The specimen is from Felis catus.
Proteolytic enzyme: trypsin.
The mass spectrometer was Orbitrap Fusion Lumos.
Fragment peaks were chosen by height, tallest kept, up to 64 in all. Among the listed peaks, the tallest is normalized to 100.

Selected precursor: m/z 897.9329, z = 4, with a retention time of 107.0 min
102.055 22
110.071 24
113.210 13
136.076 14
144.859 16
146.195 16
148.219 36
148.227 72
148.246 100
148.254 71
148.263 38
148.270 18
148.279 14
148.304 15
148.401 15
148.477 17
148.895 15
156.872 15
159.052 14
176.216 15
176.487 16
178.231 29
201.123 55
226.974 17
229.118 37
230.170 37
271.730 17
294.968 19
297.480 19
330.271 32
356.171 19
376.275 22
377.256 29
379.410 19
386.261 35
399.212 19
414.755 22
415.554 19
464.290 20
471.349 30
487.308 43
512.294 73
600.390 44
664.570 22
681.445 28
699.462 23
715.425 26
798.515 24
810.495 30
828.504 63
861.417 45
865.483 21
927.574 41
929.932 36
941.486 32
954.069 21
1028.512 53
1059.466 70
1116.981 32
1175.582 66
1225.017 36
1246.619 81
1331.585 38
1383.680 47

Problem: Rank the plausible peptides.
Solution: EVIK[TMT6plex]EVVNSEDGSDC[Carbamidomethyl]DLSHAFSGSLGDLHSR (prob. 99%)

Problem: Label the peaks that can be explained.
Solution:
| m/z | ion |
|---|---|
| 399.212 | y3 |
| 512.294 | y4 |
| 941.486 | y9 |
| 1028.512 | y10 |
| 1175.582 | y11 |
| 1246.619 | y12 |
| 1383.680 | y13 |
| 929.932 | y17(2+) |
| 1059.466 | y20(2+) |
| 1116.981 | y21(2+) |
| 1225.017 | y23(2+) |
| 1331.585 | y25(2+) |
| 229.118 | b2 |
| 699.462 | b4 |
| 828.504 | b5 |
| 414.755 | b5(2+) |
| 927.574 | b6 |
| 464.290 | b6(2+) |
| 681.445 | b4-H2O |
| 810.495 | b5-H2O |
| 102.055 | a1 |
| 201.123 | a2 |
| 356.171 | int HAF |
| 471.349 | int IK[TMT6plex] |
| 487.308 | int K[TMT6plex]E |
| 600.390 | int IK[TMT6plex]E |
| 110.071 | imm. H |
| 230.170 | intact tag |

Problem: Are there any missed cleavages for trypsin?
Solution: Yes: after K4 (1 in all).